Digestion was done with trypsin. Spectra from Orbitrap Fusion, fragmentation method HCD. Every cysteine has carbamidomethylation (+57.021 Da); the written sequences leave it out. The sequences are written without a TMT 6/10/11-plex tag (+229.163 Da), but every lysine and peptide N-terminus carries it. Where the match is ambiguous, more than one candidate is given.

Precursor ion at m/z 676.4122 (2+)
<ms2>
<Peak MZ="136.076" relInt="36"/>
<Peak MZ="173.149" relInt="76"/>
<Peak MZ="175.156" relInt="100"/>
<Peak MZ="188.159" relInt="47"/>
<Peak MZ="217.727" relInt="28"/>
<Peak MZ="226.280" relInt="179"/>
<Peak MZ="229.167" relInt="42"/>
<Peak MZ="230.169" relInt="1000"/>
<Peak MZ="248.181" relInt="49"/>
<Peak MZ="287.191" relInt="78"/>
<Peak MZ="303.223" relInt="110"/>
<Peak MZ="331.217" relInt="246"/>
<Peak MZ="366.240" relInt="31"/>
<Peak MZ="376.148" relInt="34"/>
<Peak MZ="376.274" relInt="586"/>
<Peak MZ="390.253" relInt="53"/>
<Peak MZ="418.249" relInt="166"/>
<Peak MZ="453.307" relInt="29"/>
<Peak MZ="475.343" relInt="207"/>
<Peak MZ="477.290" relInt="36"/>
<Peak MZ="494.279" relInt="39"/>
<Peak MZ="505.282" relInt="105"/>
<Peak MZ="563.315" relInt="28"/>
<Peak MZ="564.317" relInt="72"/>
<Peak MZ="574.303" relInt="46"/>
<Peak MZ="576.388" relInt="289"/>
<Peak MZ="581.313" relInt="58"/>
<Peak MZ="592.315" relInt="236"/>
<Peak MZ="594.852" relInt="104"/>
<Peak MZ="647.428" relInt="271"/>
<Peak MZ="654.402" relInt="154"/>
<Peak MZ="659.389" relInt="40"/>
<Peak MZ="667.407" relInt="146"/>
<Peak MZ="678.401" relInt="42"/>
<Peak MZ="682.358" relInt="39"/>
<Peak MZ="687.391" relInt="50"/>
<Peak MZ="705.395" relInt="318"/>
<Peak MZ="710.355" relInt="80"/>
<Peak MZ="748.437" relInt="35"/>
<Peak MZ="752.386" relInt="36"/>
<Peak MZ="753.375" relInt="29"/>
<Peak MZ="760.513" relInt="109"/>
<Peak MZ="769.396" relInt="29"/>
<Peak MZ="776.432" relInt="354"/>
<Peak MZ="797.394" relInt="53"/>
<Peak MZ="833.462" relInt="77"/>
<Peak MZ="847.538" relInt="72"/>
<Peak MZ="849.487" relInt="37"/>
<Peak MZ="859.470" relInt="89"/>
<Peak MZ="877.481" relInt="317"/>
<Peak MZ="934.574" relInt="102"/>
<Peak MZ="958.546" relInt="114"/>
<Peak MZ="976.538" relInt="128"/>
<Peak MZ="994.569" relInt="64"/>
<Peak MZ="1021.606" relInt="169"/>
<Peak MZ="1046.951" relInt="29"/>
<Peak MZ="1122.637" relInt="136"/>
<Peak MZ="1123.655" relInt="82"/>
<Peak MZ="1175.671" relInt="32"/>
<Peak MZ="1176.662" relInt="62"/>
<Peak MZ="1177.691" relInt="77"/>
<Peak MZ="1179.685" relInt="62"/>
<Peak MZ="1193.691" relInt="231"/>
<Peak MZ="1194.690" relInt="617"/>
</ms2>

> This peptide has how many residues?
Length: 9 residues.

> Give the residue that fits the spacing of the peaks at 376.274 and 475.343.
Between the peaks lies a gap of 99.069, matching valine (V), for which the residue mass is 99.068.

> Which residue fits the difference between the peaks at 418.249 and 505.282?
With a residue mass of 87.032, serine (S) matches the gap of 87.033.

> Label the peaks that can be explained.
y1 +K 376.274
y2 +V 475.343
y3 +T 576.388
y4 +A 647.428
y5 +L 760.513
y6 +S 847.538
y7 +S 934.574
y8 +S 1021.606
b1 +T 331.217
b2 +S 418.249
b3 +S 505.282
b4 +S 592.315
b5 +L 705.395
b6 +A 776.432
b7 +T 877.481
b4-H2O 574.303
b5-H2O 687.391
b7-H2O 859.470
b8-H2O 958.546
a1 303.223
a2 390.253
a3 477.290
a4 564.317
a6 748.437
a7 849.487
prec-H2O^2 667.407
cleaved tag 230.169

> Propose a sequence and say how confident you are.
TSSSLATVK (prob. 99%)

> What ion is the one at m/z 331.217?
m/z 331.217: b1, the first residue (T), charge 1+.